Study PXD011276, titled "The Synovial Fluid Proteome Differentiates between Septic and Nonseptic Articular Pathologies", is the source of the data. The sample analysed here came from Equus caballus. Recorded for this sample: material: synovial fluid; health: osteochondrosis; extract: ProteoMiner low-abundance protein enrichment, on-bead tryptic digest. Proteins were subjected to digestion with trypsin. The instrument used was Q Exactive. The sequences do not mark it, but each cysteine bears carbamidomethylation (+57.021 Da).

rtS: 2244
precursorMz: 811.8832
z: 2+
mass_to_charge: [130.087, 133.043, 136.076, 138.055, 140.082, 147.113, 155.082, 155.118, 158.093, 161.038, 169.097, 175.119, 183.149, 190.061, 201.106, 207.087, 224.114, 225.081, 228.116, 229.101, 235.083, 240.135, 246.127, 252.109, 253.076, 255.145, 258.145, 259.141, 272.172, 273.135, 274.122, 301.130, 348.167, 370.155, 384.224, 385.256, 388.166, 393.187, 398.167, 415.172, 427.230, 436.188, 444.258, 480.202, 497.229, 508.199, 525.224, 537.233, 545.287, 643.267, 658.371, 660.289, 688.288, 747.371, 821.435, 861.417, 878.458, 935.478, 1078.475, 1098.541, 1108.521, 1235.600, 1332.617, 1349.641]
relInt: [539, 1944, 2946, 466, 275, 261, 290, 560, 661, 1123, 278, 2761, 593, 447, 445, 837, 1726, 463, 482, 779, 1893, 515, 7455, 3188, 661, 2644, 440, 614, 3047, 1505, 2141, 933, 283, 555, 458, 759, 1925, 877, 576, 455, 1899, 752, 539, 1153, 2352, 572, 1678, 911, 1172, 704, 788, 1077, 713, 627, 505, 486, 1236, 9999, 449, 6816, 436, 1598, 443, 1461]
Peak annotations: 175.119 is y1+ +R, 272.172 is y2+ +P, 385.256 is y3+ +L, 545.287 is y4+ +C, 658.371 is y5+ +L, 821.435 is y6+ +Y, 878.458 is y7+ +G, 935.478 is y8+ +G, 1098.541 is y9+ +Y, 1235.600 is y10+ +H, 1349.641 is y11+ +N, 274.122 is b2+ +CI, 388.166 is b3+ +N, 525.224 is b4+ +H, 688.288 is b5+ +Y, 1078.475 is b9+, 158.093 is y1-NH3+, 255.145 is y2-NH3+, 1332.617 is y11-NH3+, 370.155 is b3-H2O+, 508.199 is b4-NH3+, 133.043 is a1+, 246.127 is a2+, 497.229 is a4+, 660.289 is a5+, 224.114 is int NH-CO, 252.109 is int NH, 273.135 is int HY-CO, 301.130 is int HY, 415.172 is int NHY, 136.076 is imm Y
Candidates:
#1 CINHYGGYLCLPR 99%
Modified residues: only the fixed ones; Elemental formula: C71H107N21O19S2; Mass error: +1.5 ppm; Matched intensity: 75%; Bond coverage: 11 of 12; From protein: EGF-containing fibulin-like extracellular matrix protein 2 (EFEMP2, A0A5F5PL54); Protein positions: 145-157; Observed mass: 1621.752 Da; Order taken from the database: C1-I2